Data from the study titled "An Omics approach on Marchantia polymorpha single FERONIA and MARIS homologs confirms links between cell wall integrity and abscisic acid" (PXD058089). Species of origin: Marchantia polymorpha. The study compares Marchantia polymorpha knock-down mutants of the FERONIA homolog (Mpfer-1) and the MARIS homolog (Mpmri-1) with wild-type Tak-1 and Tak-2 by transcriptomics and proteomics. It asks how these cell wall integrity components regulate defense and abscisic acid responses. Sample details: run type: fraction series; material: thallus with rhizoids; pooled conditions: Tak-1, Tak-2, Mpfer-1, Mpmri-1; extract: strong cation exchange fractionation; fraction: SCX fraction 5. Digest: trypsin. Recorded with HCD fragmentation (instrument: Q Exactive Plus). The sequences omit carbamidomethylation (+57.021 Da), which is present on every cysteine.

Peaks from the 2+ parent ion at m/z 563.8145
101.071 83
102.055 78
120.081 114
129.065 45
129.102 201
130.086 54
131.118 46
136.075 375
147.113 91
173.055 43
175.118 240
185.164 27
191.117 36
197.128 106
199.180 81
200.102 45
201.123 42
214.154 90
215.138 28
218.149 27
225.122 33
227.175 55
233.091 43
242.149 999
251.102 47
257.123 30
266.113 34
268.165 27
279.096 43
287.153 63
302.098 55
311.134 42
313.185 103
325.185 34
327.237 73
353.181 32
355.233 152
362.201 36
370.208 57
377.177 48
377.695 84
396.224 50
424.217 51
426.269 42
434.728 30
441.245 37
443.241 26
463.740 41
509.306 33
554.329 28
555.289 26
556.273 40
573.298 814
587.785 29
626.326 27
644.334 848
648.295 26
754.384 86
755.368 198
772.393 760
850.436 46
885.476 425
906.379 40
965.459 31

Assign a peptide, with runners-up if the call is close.
* GAILQAPVSDR (0.99)

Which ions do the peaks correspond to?
y1 +R (175.12); y3 +SD (377.18); y5 +PV (573.30); y5(2+) (287.15); y6 +A (644.33); y7 +Q (772.39); y8 +L (885.48); y8(2+) (443.24); b2 +GA (129.07); b3 +I (242.15); b4 +L (355.23); b6 +QA (554.33); y5-H2O (555.29); y5-NH3 (556.27); y6-H2O (626.33); y7-H2O (754.38); y7-NH3 (755.37); y7-H2O(2+) (377.70); y8-NH3(2+) (434.73); a2 (101.07); a3 (214.15); a4 (327.24); int(PV) (197.13); int(IL-CO) (199.18); int(QA) (200.10); int(IL) (227.18); int(APV) (268.17); int(LQA) (313.19); int(QAPV) (396.22); int(AILQ) (426.27)

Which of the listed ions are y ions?
y1, y3, y5, y6, y7 and y8.

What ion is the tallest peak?
m/z 242.149 is assigned as b3, that is, the first 3 residues (GAI), charge 1+.

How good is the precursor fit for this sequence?
The theoretical value, m/z 563.8144, yields a relative error of +0.2 ppm.

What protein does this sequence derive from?
AB hydrolase-1 domain-containing protein (AXG93_3309s1140, A0A176W4F1), residues 230 to 240; it is shared, with other genes numbering 1.